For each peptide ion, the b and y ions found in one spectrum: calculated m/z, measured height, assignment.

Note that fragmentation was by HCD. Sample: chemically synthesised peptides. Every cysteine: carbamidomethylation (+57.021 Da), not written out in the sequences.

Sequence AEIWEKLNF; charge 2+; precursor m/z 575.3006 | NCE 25
166.086;18 y1
201.087;76 b2
280.129;9 y2
314.171;24 b3
393.213;2 y3
418.719;5 y6^2
475.261;43 y7^2
492.761;4 b8^2
500.250;8 b4
521.308;14 y4
539.782;2 y8^2
629.293;4 b5
650.351;44 y5
757.388;2 b6
836.430;100 y6
870.472;12 b7
949.514;39 y7
984.515;14 b8
1078.557;1 y8

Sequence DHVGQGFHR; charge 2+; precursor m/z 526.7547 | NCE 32
175.119;34 y1
253.093;100 b2
352.162;33 b3
469.241;31 y8^2
701.348;99 y6
800.416;37 y7

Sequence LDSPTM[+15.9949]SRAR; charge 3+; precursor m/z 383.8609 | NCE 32
175.119;25 y1
201.632;4 y3^2
229.118;48 b2
245.148;4 y4^2
246.156;6 y2
318.666;3 y5^2
369.190;18 y6^2
402.257;1 y3
417.716;43 y7^2
452.713;8 b8^2
461.232;100 y8^2
489.289;6 y4
518.746;43 y9^2
737.372;1 y6

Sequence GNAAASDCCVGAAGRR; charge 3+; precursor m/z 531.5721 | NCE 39
172.072;75 b2
175.119;39 y1
243.109;44 b3
314.146;10 b4
503.737;96 y9^2
561.251;24 y10^2
587.337;13 y6
604.767;62 y11^2
640.285;100 y12^2
675.804;62 y13^2
711.322;41 y14^2

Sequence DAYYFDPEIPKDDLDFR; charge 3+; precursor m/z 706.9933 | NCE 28
175.119;3 y1
187.071;17 b2
322.187;55 y2
350.135;37 b3
437.214;1 y3
454.727;1 y7^2
503.254;13 y8^2
513.198;4 b4
550.298;6 y4
559.796;8 y9^2
660.266;1 b5
665.325;5 y5
672.843;100 y11^2
730.357;25 y12^2
780.352;4 y6
803.891;58 y13^2
885.423;52 y14^2
908.447;3 y7
966.954;12 y15^2
1005.500;80 y8
1118.584;6 y9
1247.627;2 y10
1344.679;9 y11
1459.706;2 y12
1606.775;1 y13

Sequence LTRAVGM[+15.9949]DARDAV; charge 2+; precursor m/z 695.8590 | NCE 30
118.086;2 y1
215.139;3 b2
371.240;8 b3
442.277;3 b4
531.289;100 y5
541.346;3 b5
544.287;10 b10^2
588.793;3 y11^2
601.801;31 b11^2
637.320;3 b12^2
646.315;43 y6
850.372;7 y8
860.429;43 b8
949.441;6 y9
1020.478;3 y10
1202.595;2 b11

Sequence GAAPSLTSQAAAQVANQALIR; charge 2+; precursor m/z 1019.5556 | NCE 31
129.066;6 b2
175.119;39 y1
200.103;10 b3
288.203;20 y2
297.156;5 b4
384.188;9 b5
401.287;22 y3
472.324;23 y4
497.272;20 b6
598.320;17 b7
600.383;18 y5
685.352;25 b8
714.426;38 y6
771.423;1 y15^2
785.463;83 y7
813.410;11 b9
884.531;51 y8
920.008;35 y18^2
955.484;20 b11
1012.590;58 y9
1026.521;6 b12
1083.627;93 y10
1154.664;100 y11
1225.701;86 y12
1253.648;3 b14
1353.760;33 y13
1438.729;1 b16
1440.792;52 y14
1541.839;43 y15
1654.923;4 y16
1741.956;3 y17

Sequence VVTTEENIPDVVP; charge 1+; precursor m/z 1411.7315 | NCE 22
526.287;10 y5
530.282;1 b5
639.371;2 y6
659.325;2 b6
753.414;1 y7
773.368;13 b7
882.457;1 y8
886.452;100 b8
983.504;1 b9
1098.531;3 b10
1197.600;20 b11
1296.668;43 b12

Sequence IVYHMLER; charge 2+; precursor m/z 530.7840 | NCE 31
175.119;29 y1
213.160;35 b2
343.176;52 y5^2
417.246;17 y3
424.708;93 y6^2
474.242;35 y7^2
513.282;3 b4
548.286;49 y4
644.323;3 b5
685.345;56 y5
848.408;100 y6
947.477;10 y7

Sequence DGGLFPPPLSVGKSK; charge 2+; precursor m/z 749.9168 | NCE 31
147.113;2 y1
173.056;1 b2
230.077;29 b3
234.145;2 y2
343.161;35 b4
362.240;1 y3
408.253;3 y8^2
419.261;3 y4
456.779;13 y9^2
490.230;9 b5
505.306;45 y10^2
518.330;1 y5
578.840;7 y11^2
587.282;2 b6
605.362;3 y6
684.335;1 b7
692.403;1 y14^2
718.446;1 y7
815.499;9 y8
912.551;26 y9
1009.604;100 y10
1156.672;10 y11

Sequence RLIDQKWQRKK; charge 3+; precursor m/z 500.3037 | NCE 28
147.113;10 y1
270.192;3 b2
275.208;2 y2
373.227;14 y5^2
383.277;6 b3
431.309;4 y3
437.275;8 y6^2
470.772;8 b7^2
498.303;100 b4
501.304;68 y7^2
558.817;2 y8^2
559.367;23 y4
612.852;4 b9^2
626.362;20 b5
671.901;2 y10^2
676.899;25 b10^2
745.447;36 y5
754.457;12 b6
873.542;4 y6